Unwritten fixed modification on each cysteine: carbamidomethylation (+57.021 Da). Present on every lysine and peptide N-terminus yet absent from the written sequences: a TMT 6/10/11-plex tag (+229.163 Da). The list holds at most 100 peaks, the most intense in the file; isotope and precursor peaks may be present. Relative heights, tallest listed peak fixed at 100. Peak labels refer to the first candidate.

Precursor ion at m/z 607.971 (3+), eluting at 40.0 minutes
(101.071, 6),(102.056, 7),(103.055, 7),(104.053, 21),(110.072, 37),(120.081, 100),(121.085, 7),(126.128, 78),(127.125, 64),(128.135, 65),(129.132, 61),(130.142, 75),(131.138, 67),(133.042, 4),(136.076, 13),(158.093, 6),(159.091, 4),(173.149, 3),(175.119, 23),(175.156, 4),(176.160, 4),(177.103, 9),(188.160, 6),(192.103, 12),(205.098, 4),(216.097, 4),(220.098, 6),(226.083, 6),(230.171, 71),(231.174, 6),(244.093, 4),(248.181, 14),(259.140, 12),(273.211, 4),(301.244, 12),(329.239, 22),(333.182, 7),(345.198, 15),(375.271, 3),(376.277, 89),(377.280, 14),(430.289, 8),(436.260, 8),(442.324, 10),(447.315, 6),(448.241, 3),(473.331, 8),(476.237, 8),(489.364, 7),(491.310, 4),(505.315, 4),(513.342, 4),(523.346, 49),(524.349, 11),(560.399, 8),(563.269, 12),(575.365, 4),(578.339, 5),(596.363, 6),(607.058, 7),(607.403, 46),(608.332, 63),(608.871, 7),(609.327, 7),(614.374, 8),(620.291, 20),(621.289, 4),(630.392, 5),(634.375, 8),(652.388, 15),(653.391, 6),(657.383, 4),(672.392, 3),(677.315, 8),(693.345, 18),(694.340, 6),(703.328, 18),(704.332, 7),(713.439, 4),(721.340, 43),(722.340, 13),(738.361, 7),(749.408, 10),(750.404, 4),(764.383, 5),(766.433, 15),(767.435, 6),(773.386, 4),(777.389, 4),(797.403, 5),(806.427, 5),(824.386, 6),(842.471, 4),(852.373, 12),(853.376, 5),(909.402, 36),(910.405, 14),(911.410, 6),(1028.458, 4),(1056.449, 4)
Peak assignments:
  376.277 y1 +K
  523.346 y2 +F
  652.388 y3 +E
  766.433 y4 +N
  345.198 b1 +D
  476.237 b2 +M
  563.269 b3 +S
  620.291 b4 +G
  721.340 b5 +T
  852.373 b6 +M
  909.402 b7 +G
  634.375 y3-H2O
  749.408 y4-NH3
  703.328 b5-H2O
  448.241 a2
  693.345 a5
  824.386 a6
  177.103 int(GF-CO)
  205.098 int(GF)
  216.097 int(NE-CO)
  226.083 int(NE-H2O)
  244.093 int(NE)
  102.056 immonium E
  104.053 immonium M
  120.081 immonium F
  230.171 intact tag
  126.128 reporter
  127.125 reporter
  128.135 reporter
  129.132 reporter
  130.142 reporter
  131.138 reporter
  121.085 immonium F M+1
  231.174 intact tag M+1
  377.280 y1 M+1
  524.349 y2 M+1
  621.289 b4 M+1
  653.391 y3 M+1
  704.332 b5-H2O M+1
  722.340 b5 M+1
  750.404 y4-NH3 M+1
  767.435 y4 M+1
  853.376 b6 M+1
  910.405 b7 M+1
  911.410 b7 M+2
Rank 1: DMSGTMGFNEFK
Reliability: near certain, 99%
Mods: only the fixed ones
Monoisotopic mass: 1820.8843 Da
Matched intensity: 69%
Protein: Sorcin (SRI, P30626)
Location: 85-96
Species: Homo sapiens
Residues whose order the peaks leave open: none

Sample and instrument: Sampled organism(s): Homo sapiens. Digestion was done with trypsin. MS2 spectra: HCD, acquired on Q Exactive.